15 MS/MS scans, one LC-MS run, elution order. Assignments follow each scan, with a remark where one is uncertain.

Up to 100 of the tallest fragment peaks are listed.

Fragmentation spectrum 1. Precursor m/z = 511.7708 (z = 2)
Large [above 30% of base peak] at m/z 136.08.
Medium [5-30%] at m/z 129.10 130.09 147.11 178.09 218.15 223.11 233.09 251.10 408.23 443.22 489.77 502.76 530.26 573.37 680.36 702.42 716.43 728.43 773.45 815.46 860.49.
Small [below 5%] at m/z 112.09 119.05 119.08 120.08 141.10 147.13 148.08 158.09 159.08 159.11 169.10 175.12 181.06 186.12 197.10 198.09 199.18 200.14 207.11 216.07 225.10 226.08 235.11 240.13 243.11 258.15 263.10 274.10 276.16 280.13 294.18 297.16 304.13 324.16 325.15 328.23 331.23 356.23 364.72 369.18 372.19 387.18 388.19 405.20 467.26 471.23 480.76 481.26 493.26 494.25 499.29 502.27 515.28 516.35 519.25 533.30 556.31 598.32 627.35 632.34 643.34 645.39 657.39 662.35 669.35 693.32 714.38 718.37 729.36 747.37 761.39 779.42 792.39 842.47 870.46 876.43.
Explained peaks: 120.08 -> immonium F, 129.10 -> y1-H2O, 130.09 -> y1-NH3, 147.11 -> y1, 225.10 -> b2-H2O, 226.08 -> b2-NH3, 243.11 -> b2, 258.15 -> y2-H2O, 276.16 -> y2, 324.16 -> b3-H2O, 325.15 -> b3-NH3, 387.18 -> y3-H2O, 405.20 -> y3, 471.23 -> b4-H2O, 502.27 -> precursor-H2O^2+, 502.76 -> precursor-NH3^2+, 515.28 -> y4-H2O, 533.30 -> y4, 662.35 -> y5-H2O, 680.36 -> y5, 729.36 -> b6-NH3, 779.42 -> y6
Sequence: QNVFKEEK picked at isotope +1
Probability: 99%
Calculated mass: 1020.5240 Da; Matched intensity: 19%; Protein match: Fumarylacetoacetase (693082, Q2F699); Species: Bombyx mori; Observed mass: 1021.527 Da (M+1 peak)

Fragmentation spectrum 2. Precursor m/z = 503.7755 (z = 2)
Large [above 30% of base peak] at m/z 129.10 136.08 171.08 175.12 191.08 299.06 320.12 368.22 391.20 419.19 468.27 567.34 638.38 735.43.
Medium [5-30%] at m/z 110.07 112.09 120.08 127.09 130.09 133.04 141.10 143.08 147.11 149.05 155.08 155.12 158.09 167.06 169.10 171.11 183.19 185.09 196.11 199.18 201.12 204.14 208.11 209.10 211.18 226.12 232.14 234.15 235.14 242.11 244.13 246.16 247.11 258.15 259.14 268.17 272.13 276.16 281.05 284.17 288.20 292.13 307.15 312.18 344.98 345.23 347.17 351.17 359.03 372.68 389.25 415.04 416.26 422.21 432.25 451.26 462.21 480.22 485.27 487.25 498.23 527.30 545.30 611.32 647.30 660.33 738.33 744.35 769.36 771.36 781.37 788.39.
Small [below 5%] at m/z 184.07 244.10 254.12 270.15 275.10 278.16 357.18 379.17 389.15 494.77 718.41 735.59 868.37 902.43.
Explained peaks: 110.07 -> immonium H, 112.09 -> immonium R-NH3, 143.08 -> a2, 158.09 -> y1-NH3, 171.08 -> b2, 175.12 -> y1, 244.13 -> a3, 254.12 -> b3-H2O, 268.17 -> PAV internal, 270.15 -> TPA internal, 272.13 -> b3, 284.17 -> y5^2+, 312.18 -> y2, 351.17 -> b4-H2O, 368.22 -> y7^2+, 422.21 -> b5-H2O, 468.27 -> y4, 494.77 -> precursor-H2O^2+, 567.34 -> y5, 638.38 -> y6, 735.43 -> y7
Sequence: (+26.02)-SGTPAVGVHR
Probability: 75%
Observed mass: 1005.536 Da

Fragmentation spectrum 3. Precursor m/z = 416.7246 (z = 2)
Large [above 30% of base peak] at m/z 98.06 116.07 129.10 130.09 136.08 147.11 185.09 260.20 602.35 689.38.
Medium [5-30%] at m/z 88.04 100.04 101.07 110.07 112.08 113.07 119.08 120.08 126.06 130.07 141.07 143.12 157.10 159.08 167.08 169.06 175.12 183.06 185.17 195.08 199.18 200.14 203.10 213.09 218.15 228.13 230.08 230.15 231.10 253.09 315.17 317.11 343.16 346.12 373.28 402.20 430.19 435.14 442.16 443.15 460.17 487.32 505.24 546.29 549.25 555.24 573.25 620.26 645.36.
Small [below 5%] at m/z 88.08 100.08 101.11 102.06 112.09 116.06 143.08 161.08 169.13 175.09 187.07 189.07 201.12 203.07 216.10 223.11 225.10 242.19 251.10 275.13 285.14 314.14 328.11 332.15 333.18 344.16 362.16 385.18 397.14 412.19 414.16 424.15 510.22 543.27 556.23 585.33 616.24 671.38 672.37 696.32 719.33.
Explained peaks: 88.04 -> a1, 101.11 -> immonium K, 102.06 -> immonium E, 129.10 -> y1-H2O, 130.09 -> y1-NH3, 147.11 -> y1, 242.19 -> y2-H2O, 260.20 -> y2, 373.28 -> y3, 442.16 -> b4-H2O, 460.17 -> b4, 555.24 -> b5-H2O, 573.25 -> b5
Sequence: DENTLLK
Probability: 60%
Observed mass: 831.435 Da

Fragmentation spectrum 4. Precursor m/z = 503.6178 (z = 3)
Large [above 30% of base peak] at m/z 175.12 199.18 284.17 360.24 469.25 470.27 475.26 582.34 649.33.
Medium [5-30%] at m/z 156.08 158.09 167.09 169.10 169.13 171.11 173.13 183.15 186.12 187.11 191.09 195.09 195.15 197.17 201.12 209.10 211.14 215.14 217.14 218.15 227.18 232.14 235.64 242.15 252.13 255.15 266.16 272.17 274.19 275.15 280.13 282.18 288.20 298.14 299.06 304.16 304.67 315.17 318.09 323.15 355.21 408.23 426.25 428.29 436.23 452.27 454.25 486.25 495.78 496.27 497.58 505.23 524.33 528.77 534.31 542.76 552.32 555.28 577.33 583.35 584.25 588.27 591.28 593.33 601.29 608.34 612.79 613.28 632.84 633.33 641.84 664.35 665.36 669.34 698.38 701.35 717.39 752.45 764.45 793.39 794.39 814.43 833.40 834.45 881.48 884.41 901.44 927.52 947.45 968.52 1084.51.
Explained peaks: 199.18 -> a2, 227.18 -> b2, 266.16 -> y2-H2O, 284.17 -> y2, 323.15 -> NAH internal, 355.21 -> y3, 436.23 -> INAH internal, 469.25 -> y4, 577.33 -> y10^2+, 582.34 -> y5, 632.84 -> y11-H2O^2+, 633.33 -> y11-NH3^2+, 641.84 -> y11^2+, 698.38 -> y12^2+, 752.45 -> y7, 814.43 -> b7, 881.48 -> y8, 927.52 -> b8, 968.52 -> y9
Sequence: LLEK(+57.02)SEGIINAHK
Probability: 75%
Observed mass: 1507.832 Da

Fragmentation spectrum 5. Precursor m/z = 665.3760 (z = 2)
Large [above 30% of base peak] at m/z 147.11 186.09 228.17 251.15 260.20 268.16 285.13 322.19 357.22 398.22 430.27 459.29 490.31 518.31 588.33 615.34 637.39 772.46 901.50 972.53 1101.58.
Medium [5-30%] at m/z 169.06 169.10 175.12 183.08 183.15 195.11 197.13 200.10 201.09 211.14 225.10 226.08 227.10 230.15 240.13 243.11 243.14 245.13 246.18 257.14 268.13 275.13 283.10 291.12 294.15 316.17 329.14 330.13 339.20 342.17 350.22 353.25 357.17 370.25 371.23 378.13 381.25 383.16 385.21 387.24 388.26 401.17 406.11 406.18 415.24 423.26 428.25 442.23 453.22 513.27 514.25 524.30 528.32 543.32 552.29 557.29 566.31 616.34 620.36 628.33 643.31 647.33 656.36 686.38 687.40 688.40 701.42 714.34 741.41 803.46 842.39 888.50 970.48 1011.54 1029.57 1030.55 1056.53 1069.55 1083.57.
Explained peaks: 147.11 -> y1, 211.14 -> b2-NH3, 228.17 -> b2, 260.20 -> y2, 329.14 -> EAQ internal, 330.13 -> EAE internal, 339.20 -> b3-H2O, 370.25 -> y3-H2O, 371.23 -> y3-NH3, 385.21 -> AEAI internal, 388.26 -> y3, 401.17 -> EAEA internal, 428.25 -> b4, 442.23 -> IEAQ internal, 459.29 -> y4, 557.29 -> b5, 588.33 -> y5, 615.34 -> y11^2+, 628.33 -> b6, 656.36 -> precursor-NH3^2+, 701.42 -> y6, 741.41 -> b7, 772.46 -> y7, 901.50 -> y8, 972.53 -> y9, 1069.55 -> b10, 1083.57 -> y10-H2O, 1101.58 -> y10
Sequence: VKEAEAIEAQIK picked at isotope +1
Probability: 99%
Calculated mass: 1327.7347 Da; Matched intensity: 34%; Observed mass: 1328.737 Da (M+1 peak)

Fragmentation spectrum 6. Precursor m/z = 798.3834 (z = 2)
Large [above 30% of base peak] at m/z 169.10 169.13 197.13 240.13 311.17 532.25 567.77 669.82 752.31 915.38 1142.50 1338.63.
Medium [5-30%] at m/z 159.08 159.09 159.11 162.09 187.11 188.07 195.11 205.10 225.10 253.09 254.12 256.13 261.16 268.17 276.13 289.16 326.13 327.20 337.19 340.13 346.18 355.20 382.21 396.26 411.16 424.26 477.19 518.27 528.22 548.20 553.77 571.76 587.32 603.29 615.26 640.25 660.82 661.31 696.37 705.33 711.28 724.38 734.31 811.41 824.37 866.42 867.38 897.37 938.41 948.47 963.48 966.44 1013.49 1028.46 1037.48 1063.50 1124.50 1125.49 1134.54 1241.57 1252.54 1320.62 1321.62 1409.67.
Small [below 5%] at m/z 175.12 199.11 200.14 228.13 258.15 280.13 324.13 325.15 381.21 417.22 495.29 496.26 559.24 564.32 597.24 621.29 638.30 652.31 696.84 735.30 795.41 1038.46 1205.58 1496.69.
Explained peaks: 159.08 -> SA internal, 159.09 -> immonium W, 159.11 -> a2, 169.10 -> b2-H2O, 169.13 -> PV-CO internal, 187.11 -> b2, 197.13 -> PV internal, 200.14 -> NL-CO internal, 205.10 -> y1, 225.10 -> HS internal, 228.13 -> NL internal, 240.13 -> b3-H2O, 253.09 -> HD internal, 256.13 -> SAP internal, 258.15 -> b3, 268.17 -> APV internal, 276.13 -> y2, 311.17 -> PVN internal, 324.13 -> HDA internal, 327.20 -> a4, 337.19 -> b4-H2O, 340.13 -> SHD internal, 355.20 -> b4, 382.21 -> APVN internal, 411.16 -> SHDA internal, 424.26 -> PVNL internal, 477.19 -> HSHD internal, 528.22 -> y4, 571.76 -> y9^2+, 587.32 -> PVNLY internal, 597.24 -> y5-H2O, 615.26 -> y5, 621.29 -> y10^2+, 652.31 -> b12-NH3^2+, 660.82 -> b12^2+, 661.31 -> b12^2+ isotope, 669.82 -> y11^2+, 705.33 -> y12^2+, 724.38 -> PVNLYH internal, 752.31 -> y6, 897.37 -> y7-H2O, 915.38 -> y7, 1028.46 -> y8, 1124.50 -> y9-H2O, 1125.49 -> y9-NH3, 1142.50 -> y9, 1241.57 -> y10, 1338.63 -> y11, 1409.67 -> y12, 1496.69 -> y13
Sequence: VSAPVNLYHSHDAW
Probability: 99%
Calculated mass: 1594.7528 Da; Matched intensity: 66%; Protein match: Egg-specific protein (693022, Q17219); Species: Bombyx mori; Observed mass: 1594.752 Da

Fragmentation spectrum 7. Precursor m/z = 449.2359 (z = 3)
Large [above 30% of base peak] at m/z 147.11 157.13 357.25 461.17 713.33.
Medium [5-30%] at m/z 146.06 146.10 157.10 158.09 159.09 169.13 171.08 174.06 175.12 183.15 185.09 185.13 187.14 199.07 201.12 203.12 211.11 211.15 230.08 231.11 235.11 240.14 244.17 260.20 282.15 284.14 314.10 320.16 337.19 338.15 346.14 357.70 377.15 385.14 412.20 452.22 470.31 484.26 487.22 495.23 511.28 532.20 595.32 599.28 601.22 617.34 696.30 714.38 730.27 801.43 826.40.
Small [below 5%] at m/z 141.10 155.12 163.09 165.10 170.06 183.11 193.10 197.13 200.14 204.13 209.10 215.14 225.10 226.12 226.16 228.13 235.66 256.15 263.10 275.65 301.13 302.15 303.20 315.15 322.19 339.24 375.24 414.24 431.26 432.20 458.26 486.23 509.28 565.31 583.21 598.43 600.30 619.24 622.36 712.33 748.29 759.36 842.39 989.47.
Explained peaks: 146.10 -> a1, 147.11 -> y1, 203.12 -> a2, 231.11 -> b2, 260.20 -> y2, 339.24 -> y3-H2O, 346.14 -> b3, 357.25 -> y3, 458.26 -> SEKI internal, 461.17 -> b4, 486.23 -> b9-H2O^2+, 495.23 -> b9^2+, 532.20 -> b5, 598.43 -> y5, 600.30 -> b11^2+, 601.22 -> b6-H2O, 619.24 -> b6, 730.27 -> b7-H2O, 748.29 -> b7, 989.47 -> b9
Sequence: (+26.02)-FGDDASEKIPLK
Probability: 90%
Calculated mass: 1344.6925 Da; Matched intensity: 27%; Observed mass: 1344.686 Da

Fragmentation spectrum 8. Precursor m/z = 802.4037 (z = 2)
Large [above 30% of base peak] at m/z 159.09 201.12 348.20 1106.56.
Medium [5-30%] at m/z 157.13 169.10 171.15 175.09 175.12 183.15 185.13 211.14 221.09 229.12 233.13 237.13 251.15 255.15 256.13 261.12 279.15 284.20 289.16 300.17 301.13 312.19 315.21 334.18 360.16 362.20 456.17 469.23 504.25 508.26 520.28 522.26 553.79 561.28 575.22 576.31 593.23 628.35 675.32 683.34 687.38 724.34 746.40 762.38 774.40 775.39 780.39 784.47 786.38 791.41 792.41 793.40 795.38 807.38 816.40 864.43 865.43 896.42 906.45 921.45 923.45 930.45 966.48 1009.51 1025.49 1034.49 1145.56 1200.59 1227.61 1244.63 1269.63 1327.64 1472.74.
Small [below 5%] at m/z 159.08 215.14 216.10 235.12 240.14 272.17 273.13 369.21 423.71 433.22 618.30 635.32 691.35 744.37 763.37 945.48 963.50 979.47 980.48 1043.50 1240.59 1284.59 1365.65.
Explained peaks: 175.12 -> y1, 216.10 -> SGA internal, 221.09 -> b2, 312.19 -> PLT internal, 334.18 -> b3, 553.79 -> y12^2+, 561.28 -> y7, 635.32 -> y13^2+, 724.34 -> y8, 795.38 -> y9, 896.42 -> y10, 1009.51 -> y11, 1106.56 -> y12, 1269.63 -> y13
Sequence: YGIYPLTAYGSGAGGR picked at isotope +1
Probability: 99%
Calculated mass: 1601.7838 Da; Matched intensity: 31%; Protein match: Nuclear receptor-binding protein homolog (A0A8R2LY31); Species: Bombyx mori; Observed mass: 1602.793 Da (M+1 peak)

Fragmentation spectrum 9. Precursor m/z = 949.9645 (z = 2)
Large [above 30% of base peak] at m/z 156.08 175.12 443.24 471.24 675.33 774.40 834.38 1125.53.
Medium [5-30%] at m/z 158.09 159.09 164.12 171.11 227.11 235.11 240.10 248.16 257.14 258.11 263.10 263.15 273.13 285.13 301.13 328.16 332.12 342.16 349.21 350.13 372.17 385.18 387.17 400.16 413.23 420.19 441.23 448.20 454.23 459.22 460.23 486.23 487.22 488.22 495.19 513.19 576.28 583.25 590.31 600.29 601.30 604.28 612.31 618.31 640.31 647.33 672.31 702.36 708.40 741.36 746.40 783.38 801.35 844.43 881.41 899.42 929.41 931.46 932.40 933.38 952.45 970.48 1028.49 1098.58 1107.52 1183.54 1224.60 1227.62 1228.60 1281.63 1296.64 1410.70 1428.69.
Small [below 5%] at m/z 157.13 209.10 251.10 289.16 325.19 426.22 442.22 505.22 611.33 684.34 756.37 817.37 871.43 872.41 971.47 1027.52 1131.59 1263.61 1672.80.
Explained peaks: 156.08 -> y1, 159.09 -> immonium W, 171.11 -> b2, 209.10 -> y2-H2O, 227.11 -> y2, 235.11 -> AY internal, 240.10 -> GAE-H2O internal, 257.14 -> HF-CO internal, 258.11 -> GAE internal, 273.13 -> YH-CO internal, 285.13 -> HF internal, 301.13 -> YH internal, 325.19 -> PVGA internal, 328.16 -> y3, 342.16 -> HFG internal, 372.17 -> AYH internal, 385.18 -> y4, 387.17 -> AEW internal, 441.23 -> HFGV internal, 443.24 -> a4, 448.20 -> YHF internal, 454.23 -> PVGAE internal, 471.24 -> b4, 486.23 -> y5, 505.22 -> YHFG internal, 590.31 -> a5, 600.29 -> b5-H2O, 618.31 -> b5, 640.31 -> PVGAEW internal, 647.33 -> a6, 672.31 -> y6, 675.33 -> b6, 746.40 -> a7, 774.40 -> b7, 783.38 -> y15^2+, 801.35 -> y7, 929.41 -> y9, 1098.58 -> b11, 1107.52 -> y11-H2O, 1125.53 -> y11, 1224.60 -> y12, 1227.62 -> b12, 1263.61 -> y13-H2O, 1281.63 -> y13, 1428.69 -> y14, 1672.80 -> b16
Sequence: VAYHFGVPVGAEWTGTAH
Probability: 99%
Calculated mass: 1897.9111 Da; Matched intensity: 59%; Observed mass: 1897.914 Da

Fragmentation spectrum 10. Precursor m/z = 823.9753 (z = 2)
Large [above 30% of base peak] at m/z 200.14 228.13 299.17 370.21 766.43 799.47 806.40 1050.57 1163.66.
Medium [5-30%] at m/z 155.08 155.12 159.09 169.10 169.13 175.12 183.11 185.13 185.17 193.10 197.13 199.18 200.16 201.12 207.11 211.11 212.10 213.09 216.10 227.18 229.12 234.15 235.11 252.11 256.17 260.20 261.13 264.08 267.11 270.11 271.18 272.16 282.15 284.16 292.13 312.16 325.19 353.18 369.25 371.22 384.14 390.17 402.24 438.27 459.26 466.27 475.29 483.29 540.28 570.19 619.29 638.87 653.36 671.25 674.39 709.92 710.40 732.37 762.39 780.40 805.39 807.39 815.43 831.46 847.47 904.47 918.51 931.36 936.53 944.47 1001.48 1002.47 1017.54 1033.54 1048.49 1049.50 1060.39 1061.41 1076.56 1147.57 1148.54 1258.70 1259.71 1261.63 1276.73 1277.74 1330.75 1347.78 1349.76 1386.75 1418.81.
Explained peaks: 183.11 -> LS-H2O internal, 185.13 -> LA internal, 199.18 -> LL-CO internal, 200.14 -> a2, 201.12 -> LS internal, 211.11 -> b2-NH3, 212.10 -> PN internal, 216.10 -> SQ internal, 227.18 -> LL internal, 228.13 -> b2, 252.11 -> NH internal, 256.17 -> LAA internal, 260.20 -> y2, 271.18 -> a3, 282.15 -> b3-NH3, 299.17 -> b3, 325.19 -> PNL internal, 353.18 -> b4-NH3, 369.25 -> LAAL internal, 370.21 -> b4, 466.27 -> b5-NH3, 475.29 -> y4, 483.29 -> b5, 540.28 -> PNLSQ internal, 638.87 -> y11^2+, 653.36 -> PNLSQL internal, 674.39 -> y12^2+, 709.92 -> y13^2+, 799.47 -> y7, 847.47 -> b8, 918.51 -> y8-H2O, 936.53 -> y8, 1033.54 -> y9-NH3, 1050.57 -> y9, 1163.66 -> y10, 1258.70 -> b12, 1259.71 -> y11-NH3, 1276.73 -> y11, 1277.74 -> y11 isotope, 1330.75 -> y12-NH3, 1347.78 -> y12, 1386.75 -> b13, 1418.81 -> y13
Sequence: NLAALLNHPNLSQLK picked at isotope +1
Probability: 99%
Calculated mass: 1644.9311 Da; Matched intensity: 58%; Protein match: Nuclear pore complex protein Nup154 (A0A8R2LXZ4); Species: Bombyx mori; Observed mass: 1645.936 Da (M+1 peak)

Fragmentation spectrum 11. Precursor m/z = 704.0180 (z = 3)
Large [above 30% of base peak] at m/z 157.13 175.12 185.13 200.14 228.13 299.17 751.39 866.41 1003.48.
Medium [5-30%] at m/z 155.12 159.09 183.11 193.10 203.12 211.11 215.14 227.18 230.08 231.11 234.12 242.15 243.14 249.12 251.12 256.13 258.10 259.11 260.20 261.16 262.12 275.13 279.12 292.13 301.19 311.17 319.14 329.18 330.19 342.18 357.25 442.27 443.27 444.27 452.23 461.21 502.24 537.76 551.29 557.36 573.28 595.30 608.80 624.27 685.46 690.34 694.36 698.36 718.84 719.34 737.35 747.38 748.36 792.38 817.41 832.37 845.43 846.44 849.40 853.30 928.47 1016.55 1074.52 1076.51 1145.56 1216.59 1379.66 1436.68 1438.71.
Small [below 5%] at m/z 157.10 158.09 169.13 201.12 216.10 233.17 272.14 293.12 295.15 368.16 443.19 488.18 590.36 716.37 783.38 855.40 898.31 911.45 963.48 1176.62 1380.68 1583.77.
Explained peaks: 157.10 -> GV internal, 157.13 -> a2, 158.09 -> y1-NH3, 175.12 -> y1, 185.13 -> b2, 200.14 -> IN-CO internal, 228.13 -> IN internal, 233.17 -> FL-CO internal, 234.12 -> NF-CO internal, 261.16 -> FL internal, 262.12 -> NF internal, 292.13 -> GYA internal, 299.17 -> b3, 319.14 -> NFG internal, 342.18 -> NIN internal, 368.16 -> FGY internal, 502.24 -> y8^2+, 537.76 -> y9^2+, 573.28 -> y10^2+, 595.30 -> y4, 608.80 -> y11^2+, 690.34 -> y12^2+, 718.84 -> y13^2+, 719.34 -> y13^2+ isotope, 751.39 -> y6, 792.38 -> y14^2+, 849.40 -> y15^2+, 866.41 -> y7, 1003.48 -> y8, 1074.52 -> y9, 1145.56 -> y10, 1216.59 -> y11, 1379.66 -> y12, 1436.68 -> y13
Sequence: AININFGYAAAHDGVC(+57.02)FLR picked at isotope +1
Probability: 99%
Calculated mass: 2108.0262 Da; Matched intensity: 55%; Protein match: Probable glutamine--tRNA ligase (A0A8R2R210); Species: Bombyx mori; Observed mass: 2109.032 Da (M+1 peak)

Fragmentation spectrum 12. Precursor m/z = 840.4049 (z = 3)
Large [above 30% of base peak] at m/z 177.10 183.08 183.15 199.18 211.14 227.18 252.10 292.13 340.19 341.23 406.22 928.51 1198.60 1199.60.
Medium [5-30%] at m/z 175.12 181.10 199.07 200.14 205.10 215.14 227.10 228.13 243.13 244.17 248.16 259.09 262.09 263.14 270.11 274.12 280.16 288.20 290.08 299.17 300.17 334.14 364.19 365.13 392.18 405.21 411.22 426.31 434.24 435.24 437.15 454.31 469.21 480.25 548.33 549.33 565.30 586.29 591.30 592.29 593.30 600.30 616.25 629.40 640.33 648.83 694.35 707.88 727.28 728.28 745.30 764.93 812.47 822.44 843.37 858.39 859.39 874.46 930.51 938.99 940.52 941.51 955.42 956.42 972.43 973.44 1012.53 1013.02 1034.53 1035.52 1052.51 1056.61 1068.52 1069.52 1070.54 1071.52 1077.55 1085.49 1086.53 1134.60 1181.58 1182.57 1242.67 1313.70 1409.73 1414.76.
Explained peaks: 175.12 -> y1, 177.10 -> a2, 205.10 -> b2, 288.20 -> y2, 365.13 -> b3, 629.40 -> y5, 707.88 -> y13^2+, 874.46 -> y16^2+, 928.51 -> y8, 938.99 -> y17^2+, 1012.53 -> y18^2+, 1056.61 -> y9, 1068.52 -> y19-NH3^2+, 1242.67 -> y11, 1313.70 -> y12, 1414.76 -> y13
Sequence: GFC(+57.02)EFEGYLTAGEKPSDLVEIR picked at isotope +2
Probability: 90%
Calculated mass: 2516.1893 Da; Matched intensity: 14%; Protein match: Carboxylesterase (692864, Q2F622); Species: Bombyx mori; Observed mass: 2518.193 Da (M+2 peak)

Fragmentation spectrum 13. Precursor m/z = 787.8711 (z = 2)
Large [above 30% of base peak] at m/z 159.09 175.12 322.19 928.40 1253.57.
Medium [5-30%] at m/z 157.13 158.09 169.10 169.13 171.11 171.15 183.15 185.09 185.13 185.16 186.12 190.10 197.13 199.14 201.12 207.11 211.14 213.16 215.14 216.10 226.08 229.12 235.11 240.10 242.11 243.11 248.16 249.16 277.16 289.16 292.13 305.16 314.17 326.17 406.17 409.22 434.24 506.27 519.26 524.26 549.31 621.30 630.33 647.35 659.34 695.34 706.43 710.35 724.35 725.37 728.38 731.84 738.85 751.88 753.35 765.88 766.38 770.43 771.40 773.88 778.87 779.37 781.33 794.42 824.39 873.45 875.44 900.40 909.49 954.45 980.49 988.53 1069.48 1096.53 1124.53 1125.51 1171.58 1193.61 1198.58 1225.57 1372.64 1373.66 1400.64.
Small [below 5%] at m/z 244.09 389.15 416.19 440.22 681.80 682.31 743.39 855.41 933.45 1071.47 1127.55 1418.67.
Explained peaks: 158.09 -> y1-NH3, 169.13 -> PV-CO internal, 175.12 -> y1, 185.16 -> IV-CO internal, 197.13 -> PV internal, 201.12 -> VE-CO internal, 213.16 -> IV internal, 229.12 -> VE internal, 305.16 -> y2-NH3, 322.19 -> y2, 326.17 -> PVE internal, 506.27 -> b4, 621.30 -> b5, 630.33 -> y5-NH3, 647.35 -> y5, 778.87 -> precursor-H2O^2+, 779.37 -> precursor-NH3^2+, 781.33 -> b6, 794.42 -> y6, 900.40 -> a7, 928.40 -> b7, 954.45 -> y7, 1069.48 -> y8, 1096.53 -> a9, 1124.53 -> b9, 1225.57 -> y9, 1253.57 -> b10, 1372.64 -> a11, 1373.66 -> a11 isotope, 1400.64 -> b11
Sequence: DIVRDC(+57.02)FPVEFR and a sodium ion in place of a proton (+21.982 Da), position not fixed by the fragments
Probability: 90%
Observed mass: 1573.728 Da

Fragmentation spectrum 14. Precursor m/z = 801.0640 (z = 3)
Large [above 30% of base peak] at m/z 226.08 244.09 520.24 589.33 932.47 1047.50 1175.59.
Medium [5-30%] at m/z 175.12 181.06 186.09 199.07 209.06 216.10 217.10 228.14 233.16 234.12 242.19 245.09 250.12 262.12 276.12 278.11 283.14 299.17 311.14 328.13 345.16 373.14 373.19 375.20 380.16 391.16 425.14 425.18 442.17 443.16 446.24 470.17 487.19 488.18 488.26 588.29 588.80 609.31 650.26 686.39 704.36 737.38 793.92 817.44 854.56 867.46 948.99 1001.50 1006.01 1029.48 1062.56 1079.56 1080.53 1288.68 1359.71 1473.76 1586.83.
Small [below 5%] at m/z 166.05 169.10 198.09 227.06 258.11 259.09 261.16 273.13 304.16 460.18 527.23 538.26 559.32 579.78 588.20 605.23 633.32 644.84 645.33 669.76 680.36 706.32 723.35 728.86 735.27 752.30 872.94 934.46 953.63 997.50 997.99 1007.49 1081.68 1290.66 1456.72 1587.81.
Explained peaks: 175.12 -> y1, 186.09 -> NA internal, 216.10 -> a2, 226.08 -> b2-H2O, 228.14 -> LN internal, 233.16 -> FL-CO internal, 234.12 -> NF-CO internal, 242.19 -> LK internal, 244.09 -> b2, 250.12 -> NY-CO internal, 261.16 -> FL internal, 262.12 -> NF internal, 278.11 -> NY internal, 283.14 -> YF-CO internal, 299.17 -> LNA internal, 304.16 -> y2, 311.14 -> YF internal, 375.20 -> y3, 391.16 -> b3, 425.18 -> FNY internal, 446.24 -> FLNA internal, 487.19 -> b4-H2O, 488.18 -> b4-NH3, 579.78 -> y10-NH3^2+, 588.29 -> y10^2+, 589.33 -> y5, 644.84 -> y11^2+, 645.33 -> y11^2+ isotope, 650.26 -> b5-H2O, 680.36 -> y12^2+, 704.36 -> y6, 728.86 -> y13-NH3^2+, 737.38 -> y13^2+, 793.92 -> y14^2+, 817.44 -> y7, 867.46 -> y15^2+, 932.47 -> y8, 948.99 -> y16^2+, 997.50 -> y17-NH3^2+, 1006.01 -> y17^2+, 1029.48 -> y9-H2O, 1047.50 -> y9, 1079.56 -> y18^2+, 1175.59 -> y10, 1288.68 -> y11, 1359.71 -> y12, 1456.72 -> y13-NH3, 1473.76 -> y13, 1586.83 -> y14
Sequence: ENFNYFLNALKN(+0.98)DLDTLAER
Probability: 99%
Calculated mass: 2400.1598 Da; Matched intensity: 69%; Observed mass: 2400.170 Da

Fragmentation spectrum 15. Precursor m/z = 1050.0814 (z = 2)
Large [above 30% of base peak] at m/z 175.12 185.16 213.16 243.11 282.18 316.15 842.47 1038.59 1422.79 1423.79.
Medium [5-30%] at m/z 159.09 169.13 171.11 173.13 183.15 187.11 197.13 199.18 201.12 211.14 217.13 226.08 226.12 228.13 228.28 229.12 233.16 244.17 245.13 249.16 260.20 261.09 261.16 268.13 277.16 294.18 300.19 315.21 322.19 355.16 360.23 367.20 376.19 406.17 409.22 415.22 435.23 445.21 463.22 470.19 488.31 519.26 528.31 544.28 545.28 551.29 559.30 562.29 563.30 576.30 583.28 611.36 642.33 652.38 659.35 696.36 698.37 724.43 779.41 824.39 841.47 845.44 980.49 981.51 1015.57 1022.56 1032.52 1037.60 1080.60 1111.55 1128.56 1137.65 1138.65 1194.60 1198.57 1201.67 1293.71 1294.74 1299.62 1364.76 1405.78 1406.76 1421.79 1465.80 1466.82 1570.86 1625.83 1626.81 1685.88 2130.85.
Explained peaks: 175.12 -> y1, 185.16 -> a2, 213.16 -> b2, 360.23 -> b3, 611.36 -> y5, 724.43 -> y6, 1080.60 -> y9, 1293.71 -> y11, 1364.76 -> y12, 1465.80 -> y13, 1625.83 -> y14
Sequence: VLFIC(+57.02)TANVVEQIPEPLR picked at isotope +1
Probability: 90%
Calculated mass: 2097.1292 Da; Matched intensity: 14%; Observed mass: 2098.148 Da (M+1 peak)

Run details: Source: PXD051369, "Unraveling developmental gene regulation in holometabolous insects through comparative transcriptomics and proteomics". The sample comes from Bombyx mori. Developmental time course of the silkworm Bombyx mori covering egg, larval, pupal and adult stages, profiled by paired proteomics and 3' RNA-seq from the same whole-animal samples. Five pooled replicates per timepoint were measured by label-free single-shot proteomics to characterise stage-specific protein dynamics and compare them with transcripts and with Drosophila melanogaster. Recorded for this sample: material: whole animal; time: egg, freshly laid (white); stage: egg. The protein sample was treated with trypsin for digestion. Fragmentation was carried out by HCD, with Orbitrap Exploris 480 as the instrument.